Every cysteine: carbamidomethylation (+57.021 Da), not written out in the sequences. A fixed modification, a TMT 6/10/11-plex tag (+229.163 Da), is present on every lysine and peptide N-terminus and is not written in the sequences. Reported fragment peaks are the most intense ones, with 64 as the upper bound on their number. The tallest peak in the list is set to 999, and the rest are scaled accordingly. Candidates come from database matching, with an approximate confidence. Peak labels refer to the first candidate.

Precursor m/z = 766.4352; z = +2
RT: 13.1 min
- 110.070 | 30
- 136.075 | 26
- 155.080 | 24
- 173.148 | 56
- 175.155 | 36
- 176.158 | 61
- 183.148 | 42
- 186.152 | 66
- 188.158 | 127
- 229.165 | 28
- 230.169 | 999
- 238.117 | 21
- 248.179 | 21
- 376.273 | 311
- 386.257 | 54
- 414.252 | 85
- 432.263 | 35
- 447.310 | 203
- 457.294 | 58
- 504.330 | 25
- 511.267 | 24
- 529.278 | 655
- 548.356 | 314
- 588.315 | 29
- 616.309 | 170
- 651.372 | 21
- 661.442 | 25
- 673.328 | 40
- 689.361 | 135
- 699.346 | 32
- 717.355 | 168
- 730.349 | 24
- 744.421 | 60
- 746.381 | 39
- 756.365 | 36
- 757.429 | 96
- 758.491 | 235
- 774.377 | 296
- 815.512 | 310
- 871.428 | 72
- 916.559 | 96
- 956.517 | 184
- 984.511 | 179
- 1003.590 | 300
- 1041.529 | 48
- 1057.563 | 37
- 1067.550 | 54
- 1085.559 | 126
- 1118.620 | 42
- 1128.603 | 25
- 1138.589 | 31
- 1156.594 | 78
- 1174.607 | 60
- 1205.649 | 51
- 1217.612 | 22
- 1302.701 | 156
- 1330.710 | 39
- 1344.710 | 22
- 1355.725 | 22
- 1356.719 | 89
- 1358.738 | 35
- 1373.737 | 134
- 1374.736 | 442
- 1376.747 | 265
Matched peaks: tag ion (230.169), b3+ (529.278), y3+ (548.356), y1+ (376.273), y6+ (815.512), y8+ (1003.590), b6+ (774.377), y5+ (758.491), y2+ (447.310), a8+ (956.517), b8+ (984.511), b4+ (616.309), b5+ (717.355), a5+ (689.361), b9+ (1085.559), p-H2O++ (757.429), y7+ (916.559), b2+ (414.252), b10+ (1156.594), b7+ (871.428), a2+ (386.257), b9-H2O+ (1067.550), y10+ (1205.649), y9+ (1118.620), a6+ (746.381), a9+ (1057.563), b6-H2O+ (756.365), b5-H2O+ (699.346), b10-H2O+ (1138.589), a4+ (588.315), y4+ (661.442), a10+ (1128.603), b3-H2O+ (511.267), int. GP (155.080)
Putative peptide: PSDSTGPITAK
Conf.: 0.99
Molecular formula: C61[13C]8H116N14[15N]2O22 | Calculated monoisotopic mass: 1530.8659 Da | Precursor mass error: -6.6 ppm | Cleavages seen: 10 of 10 | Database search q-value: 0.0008 | Precursor neutral mass: 1530.856 Da | Residues whose order the peaks leave open: none

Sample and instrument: Enzyme used for proteolysis: trypsin. The spectra were recorded with HCD fragmentation.